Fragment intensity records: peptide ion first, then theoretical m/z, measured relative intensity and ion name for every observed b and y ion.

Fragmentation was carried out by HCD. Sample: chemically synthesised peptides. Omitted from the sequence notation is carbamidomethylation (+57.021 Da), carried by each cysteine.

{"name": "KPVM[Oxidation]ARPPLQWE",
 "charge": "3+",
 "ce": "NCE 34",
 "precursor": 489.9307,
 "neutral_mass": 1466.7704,
 "mz": [148.0604,226.1550,236.6330,325.2234,334.1397,350.2021,398.7285,447.2549,503.7970,543.2960,567.8262,660.8659,699.3970,769.3879,1134.6453],
 "rel_int": [741,91,7,57,297,64,114,86,502,8,999,76,22,6,31],
 "annotation": ["y_1","b_2","b_4++","b_3","y_2","b_6++","b_7++","b_8++","b_9++","b_5","b_10++","b_11++","b_6","y_6","b_10"]}

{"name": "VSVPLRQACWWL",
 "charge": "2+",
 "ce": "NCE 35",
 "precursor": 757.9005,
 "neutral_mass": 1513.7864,
 "mz": [132.1019,187.1077,286.1761,318.1812,383.2289,496.3130,504.2605,652.4141,780.4727,851.5098,1011.5404,1019.4880,1132.5720,1197.6198,1229.6248,1328.6932,1383.6991,1415.7252],
 "rel_int": [50,420,21,429,19,19,52,170,90,169,716,89,55,482,999,70,20,46],
 "annotation": ["y_1","b_2","b_3","y_2","b_4","b_5","y_3","b_6","b_7","b_8","b_9","y_7","y_8","b_10","y_9","y_10","b_11","y_11"]}

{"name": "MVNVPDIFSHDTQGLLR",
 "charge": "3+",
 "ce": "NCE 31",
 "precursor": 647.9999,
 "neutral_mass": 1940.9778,
 "mz": [175.1190,231.1162,345.1591,444.2275,470.2540,513.7700,587.3042,643.8462,687.4148,701.3597,749.8860,799.4203,802.4418,856.4418,905.9760,939.5007,1026.5327,1173.6011,1498.7649],
 "rel_int": [78,226,419,27,23,59,32,124,101,32,999,85,104,93,29,112,181,114,72],
 "annotation": ["y_1","b_2","b_3","b_4","y_8++","y_9++","y_10++","y_11++","y_6","y_12++","y_13++","y_14++","y_7","y_15++","y_16++","y_8","y_9","y_10","y_13"]}

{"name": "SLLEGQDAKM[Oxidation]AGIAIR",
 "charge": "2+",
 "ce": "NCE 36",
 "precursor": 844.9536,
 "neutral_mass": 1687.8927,
 "mz": [175.1190,201.1234,288.2030,314.2074,359.2401,438.2602,443.2500,472.3242,473.7787,500.2715,529.3456,531.2922,600.3828,623.8323,688.3536,744.8956,747.4182,875.5131,946.5502,1061.5771,1189.6357,1246.6572,1375.6998,1488.7839],
 "rel_int": [370,999,85,353,241,33,92,44,45,41,230,31,366,140,86,97,207,123,173,139,54,174,88,18],
 "annotation": ["y_1","b_2","y_2","b_3","y_3","y_8++","b_4","y_4","y_9++","b_5","y_5","y_10++","y_6","y_12++","y_13++","y_14++","y_7","y_8","y_9","y_10","y_11","y_12","y_13","y_14"]}

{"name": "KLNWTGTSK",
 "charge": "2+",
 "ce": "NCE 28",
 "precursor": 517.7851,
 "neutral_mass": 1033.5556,
 "mz": [147.1128,234.1448,242.1863,392.2140,493.2617,679.3409,793.3839,801.4254,906.4680],
 "rel_int": [586,173,137,166,139,231,999,128,829],
 "annotation": ["y_1","y_2","b_2","y_4","y_5","y_6","y_7","b_7","y_8"]}

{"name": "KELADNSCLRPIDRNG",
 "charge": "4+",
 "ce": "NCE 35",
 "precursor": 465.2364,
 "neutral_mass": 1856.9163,
 "mz": [190.0822,258.1448,279.1501,336.1716,336.1772,346.1833,367.5258,371.2289,379.6876,396.5328,396.5365,414.2278,428.8837,442.2660,461.2103,470.7698,534.2668,550.7851,557.2930,577.2811,594.2955,594.3011,642.8219,651.3226,671.3359,671.3471,708.8361,758.3679],
 "rel_int": [13,76,10,68,68,150,24,204,28,19,19,224,22,158,113,999,13,635,189,24,437,437,153,91,265,265,27,47],
 "annotation": ["y_2","b_2","b_5++","b_6++","y_6++","y_3","y_9+++","b_3","b_7++","b_10+++","y_10+++","y_7++","b_11+++","b_4","y_4","y_8++","y_14+++","y_9++","b_5","y_15+++","b_10++","y_10++","b_11++","y_11++","b_6","y_6","y_12++","b_7"]}

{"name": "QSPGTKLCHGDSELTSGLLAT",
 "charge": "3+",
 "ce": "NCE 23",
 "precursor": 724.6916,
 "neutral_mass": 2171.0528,
 "mz": [120.0655,191.1026,216.0979,300.1610,304.1867,755.8514,806.3752,878.4020,930.4620,934.9440,991.4860,1027.0046],
 "rel_int": [117,253,142,57,46,45,57,678,37,999,371,85],
 "annotation": ["y_1","y_2","b_2","b_6++","y_3","b_14++","b_15++","b_17++","y_18++","b_18++","b_19++","b_20++"]}

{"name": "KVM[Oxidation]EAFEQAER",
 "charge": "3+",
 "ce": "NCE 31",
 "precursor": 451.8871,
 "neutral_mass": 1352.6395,
 "mz": [175.1190,188.1030,188.1067,252.1323,252.6280,288.1465,304.1616,375.1987,390.1878,503.2572,504.2487,575.2858,632.2998,722.3542,779.3682,850.4053,851.3968],
 "rel_int": [416,13,13,19,82,53,252,931,12,999,550,812,570,470,166,13,116],
 "annotation": ["y_1","y_3++","b_3++","y_4++","b_4++","b_5++","y_2","y_3","y_6++","y_4","b_4","b_5","y_5","b_6","y_6","y_7","b_7"]}

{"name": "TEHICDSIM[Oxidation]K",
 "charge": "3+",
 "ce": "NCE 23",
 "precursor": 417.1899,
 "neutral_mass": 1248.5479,
 "mz": [147.1128,204.1198,231.0975,241.1239,247.6358,294.1482,305.1493,321.1392,368.1565,378.6527,385.1646,407.2323,422.1687,441.7066,481.2405,494.2643,510.2361,574.7574,609.2913,641.2712,756.2981,769.3219,843.3301,882.4059,956.4142],
 "rel_int": [173,16,74,34,82,443,55,203,452,490,255,532,203,127,206,609,534,999,613,88,113,155,140,97,22],
 "annotation": ["y_1","y_3++","b_2","b_4++","y_4++","y_2","y_5++","b_5++","b_3","b_6++","y_6++","y_3","b_7++","y_7++","b_4","y_4","y_8++","y_9++","y_5","b_5","b_6","y_6","b_7","y_7","b_8"]}

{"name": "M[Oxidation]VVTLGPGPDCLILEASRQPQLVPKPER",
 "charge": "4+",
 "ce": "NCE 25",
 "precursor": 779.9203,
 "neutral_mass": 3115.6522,
 "mz": [175.1190,247.1111,346.1795,447.2272,532.3166,560.3112,617.3327,626.3621,717.9124,753.4310,771.4069,782.7581,801.7653,817.9523,834.1162,853.1234,868.4597,874.4943,890.8181,924.5006,931.0363,957.5234,963.4948,983.4866,1027.5240,1067.5938,1173.6335,1202.1443,1250.6707,1256.6013,1279.1814],
 "rel_int": [79,267,345,110,57,62,89,128,39,77,140,75,40,126,715,999,33,206,165,125,135,118,57,45,38,45,47,39,41,42,67],
 "annotation": ["y_1","b_2","b_3","b_4","y_9++","b_5","b_6","y_5","y_12++","y_13++","b_8","y_20+++","y_21+++","y_14++","y_22+++","y_23+++","b_9","y_15++","y_24+++","y_25+++","y_16++","y_26+++","b_18++","b_10","b_19++","y_18++","y_20++","y_21++","y_22++","b_12","y_23++"]}